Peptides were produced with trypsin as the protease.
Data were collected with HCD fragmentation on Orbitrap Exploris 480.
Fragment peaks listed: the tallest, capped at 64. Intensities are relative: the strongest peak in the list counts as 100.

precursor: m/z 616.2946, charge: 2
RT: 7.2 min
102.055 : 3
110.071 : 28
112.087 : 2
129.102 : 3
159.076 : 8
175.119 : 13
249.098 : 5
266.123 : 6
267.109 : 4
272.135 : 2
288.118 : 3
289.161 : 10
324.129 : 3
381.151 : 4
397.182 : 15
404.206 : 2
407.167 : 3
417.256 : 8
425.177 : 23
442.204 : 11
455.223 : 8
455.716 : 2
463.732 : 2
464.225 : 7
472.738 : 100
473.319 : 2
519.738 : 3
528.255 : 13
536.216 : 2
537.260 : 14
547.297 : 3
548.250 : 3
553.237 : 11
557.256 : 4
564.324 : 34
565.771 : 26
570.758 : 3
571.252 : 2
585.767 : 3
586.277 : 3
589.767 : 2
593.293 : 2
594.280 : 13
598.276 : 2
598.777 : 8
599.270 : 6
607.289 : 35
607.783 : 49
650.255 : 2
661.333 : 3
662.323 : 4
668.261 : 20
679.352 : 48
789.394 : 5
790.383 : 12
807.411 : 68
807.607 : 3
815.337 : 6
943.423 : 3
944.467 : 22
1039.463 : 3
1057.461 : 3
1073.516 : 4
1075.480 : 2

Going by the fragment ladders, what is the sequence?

The precursor appears at m/z 616.2946 with charge 2+; its neutral mass is 1230.575 Da.

y ions read from the C-terminal end; the starting point is water plus a proton (19.018):
y1 175.119: +156.101 = R
y2 289.161: +114.042 = N
y3 417.256: +128.095 = K
y4 564.324: +147.068 = F
y5 679.352: +115.028 = D
y6 807.411: +128.059 = Q
y7 944.467: +137.056 = H
y8 1073.516: +129.049 = E
Interval from the last y ion to the full peptide (MH+): 158.07 = a gap that fits A + S, or G + T (order open)

b series read N-terminus first; origin at a proton (1.007):
b2 159.076: +158.069 = a gap that fits A + S, or G + T (order open)
b3 288.118: +129.042 = E
b4 425.177: +137.059 = H
b5 553.237: +128.060 = Q
b6 668.261: +115.024 = D
b7 815.337: +147.076 = F
b8 943.423: +128.086 = K
b9 1057.461: +114.038 = N
Gap from the last b ion to MH+ - H2O: 156.11 = R

Together the steps give [158.069 Da]EHQDFKNR, with each open stretch written as its mass.

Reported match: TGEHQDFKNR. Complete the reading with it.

158.069 Da is TG, whose residues add up to 158.069.
Calculated mass 1230.574 Da; observed 1230.575 Da.

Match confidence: very high, 99%
Peak labels: 472.738 = y7²⁺, 807.411 = y6, 607.783 = prec-NH3²⁺, 679.352 = y5, 607.289 = prec-H2O²⁺, 564.324 = y4, 110.071 = imm. H, 565.771 = y9²⁺, 425.177 = b4, 944.467 = y7, 668.261 = b6, 397.182 = a4, 537.260 = y8²⁺, 528.255 = y8-H2O²⁺, 175.119 = y1, 790.383 = y6-NH3, 553.237 = b5, 289.161 = y2, 417.256 = y3, 159.076 = b2, 464.225 = y7-NH3²⁺, 815.337 = b7, 266.123 = internal-HQ, 789.394 = y6-H2O, 249.098 = internal-EH-H2O, 267.109 = internal-EH, 662.323 = y5-NH3, 557.256 = y9-NH3²⁺, 381.151 = internal-HQD, 1073.516 = y8, 1039.463 = b9-H2O, 1057.461 = b9, 288.118 = b3, 407.167 = b4-H2O, 943.423 = b8, 102.055 = imm. E, 547.297 = y4-NH3, 324.129 = internal-GEH, 650.255 = b6-H2O, 404.206 = y6²⁺, 112.087 = imm. R-NH3, 272.135 = y2-NH3, 463.732 = y7-H2O²⁺